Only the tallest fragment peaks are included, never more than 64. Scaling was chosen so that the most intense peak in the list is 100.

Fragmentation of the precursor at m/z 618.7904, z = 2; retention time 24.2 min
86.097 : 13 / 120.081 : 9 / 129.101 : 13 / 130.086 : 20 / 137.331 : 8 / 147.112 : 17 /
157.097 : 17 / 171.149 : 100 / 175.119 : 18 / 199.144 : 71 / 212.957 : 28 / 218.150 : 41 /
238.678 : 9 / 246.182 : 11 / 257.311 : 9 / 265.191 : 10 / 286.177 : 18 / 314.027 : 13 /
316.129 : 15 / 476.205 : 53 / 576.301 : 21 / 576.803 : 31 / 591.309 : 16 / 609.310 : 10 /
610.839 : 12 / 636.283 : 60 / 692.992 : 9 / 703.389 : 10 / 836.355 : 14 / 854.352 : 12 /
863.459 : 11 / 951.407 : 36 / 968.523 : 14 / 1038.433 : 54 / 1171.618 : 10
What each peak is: 129.101: y1-H2O, 130.086: y1-NH3, 147.112: y1, 171.149: a2, 199.144: b2, 218.150: y2, 286.177: b3, 316.129: int(PW[+31.9898]), 476.205: y8^2, 636.283: y6, 854.352: y7, 951.407: y8, 1038.433: y9
Putative peptide: VVSPW[+31.9898]SSEDAK
Assignment confidence: good, 90%
Competing matches: none
Modifications: dioxidation on W5 | Calculated mass: 1235.5670 Da | Precursor mass error: -0.6 ppm | Bonds covered: 6 of 10 | From protein: Pyruvate dehydrogenase E1 component subunit beta, mitochondrial (PDHB, P11966) | Residues: 174-184 | Taxon: Bos taurus | Measured neutral mass: 1235.566 Da | Order not fixed by the main ion series: S6-D9

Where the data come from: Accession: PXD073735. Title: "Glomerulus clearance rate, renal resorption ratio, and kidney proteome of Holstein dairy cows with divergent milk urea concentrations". Source species: Bos taurus. Experimental condition: strain: German Holstein; material: kidney cortex and medulla; medium: total mixed ration, 15% crude protein. Proteins were subjected to digestion with trypsin. Spectra were acquired on Q Exactive HF.